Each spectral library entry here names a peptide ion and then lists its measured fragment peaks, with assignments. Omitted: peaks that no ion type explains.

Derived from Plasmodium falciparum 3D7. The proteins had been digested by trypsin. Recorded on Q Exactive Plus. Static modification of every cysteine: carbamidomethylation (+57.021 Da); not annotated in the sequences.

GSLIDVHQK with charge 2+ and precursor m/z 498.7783
110.072 25 immonium H
117.067 8 a2
129.103 14 y1-H2O
130.087 8 y1-NH3
145.061 10 b2
147.113 13 y1
173.129 15 int SL-CO
199.181 24 int LI-CO
201.124 7 int SL
227.175 6 int LI
237.136 8 int VH
240.135 71 b3-H2O
257.161 13 y2-H2O
258.145 41 b3
266.126 13 int HQ
275.172 17 y2
352.162 19 int DVH
365.195 6 int VHQ
370.211 12 y6++
412.231 32 y3
426.752 9 y7++
465.247 12 int IDVH
480.222 12 int DVHQ
511.300 32 y4
609.301 8 y5-NH3
626.327 100 y5
722.385 8 b7
739.411 71 y6
852.498 12 y7
Posterior probability: 99%